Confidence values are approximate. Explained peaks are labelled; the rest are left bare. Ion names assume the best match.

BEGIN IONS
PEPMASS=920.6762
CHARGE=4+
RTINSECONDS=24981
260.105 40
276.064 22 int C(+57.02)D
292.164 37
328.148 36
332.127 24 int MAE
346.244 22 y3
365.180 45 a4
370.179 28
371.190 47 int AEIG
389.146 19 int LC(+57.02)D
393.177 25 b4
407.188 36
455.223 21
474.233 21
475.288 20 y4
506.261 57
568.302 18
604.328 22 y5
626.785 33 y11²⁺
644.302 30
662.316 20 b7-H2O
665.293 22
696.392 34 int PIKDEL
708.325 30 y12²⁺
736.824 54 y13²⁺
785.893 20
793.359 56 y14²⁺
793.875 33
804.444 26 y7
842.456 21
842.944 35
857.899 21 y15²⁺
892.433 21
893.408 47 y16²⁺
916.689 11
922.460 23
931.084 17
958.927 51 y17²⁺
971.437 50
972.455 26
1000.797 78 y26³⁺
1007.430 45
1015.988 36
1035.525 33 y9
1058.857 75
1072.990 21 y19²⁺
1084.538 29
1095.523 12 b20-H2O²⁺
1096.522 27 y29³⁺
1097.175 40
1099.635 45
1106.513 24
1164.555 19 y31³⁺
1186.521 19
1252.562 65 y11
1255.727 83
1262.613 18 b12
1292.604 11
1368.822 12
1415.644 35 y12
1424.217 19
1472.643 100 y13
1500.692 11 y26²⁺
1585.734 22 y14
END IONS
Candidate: STGFSSIPIKDELC(+57.02)DIMAEIGYGC(+57.02)C(+57.02)ASIEEAKK
Certainty: 99%
Modifications: carbamidomethylation on C14, carbamidomethylation on C24 and carbamidomethylation on C25; Mass error: -4.6 ppm; Explained intensity: 50%; Backbone bonds with an ion: 17 of 32; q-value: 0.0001; From protein: CCR4-NOT transcription complex subunit 1 (TRIADDRAFT_23606, B3RV73); Protein positions: 242-274; Order not shown by the fragments: S1-T2, G3-F4, S5-I7, P8-E12, L13-C14, D15-I16, G23-C24, C25-A26, S27-I28, A31-K33

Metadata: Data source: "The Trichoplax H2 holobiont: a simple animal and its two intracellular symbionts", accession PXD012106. Species of origin: Trichoplax sp. H2. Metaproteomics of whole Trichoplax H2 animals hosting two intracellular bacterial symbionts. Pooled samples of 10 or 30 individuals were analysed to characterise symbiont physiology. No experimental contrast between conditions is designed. The sample: material: whole animals. enzyme=trypsin. The spectra come from Q Exactive, and fragmentation was by HCD.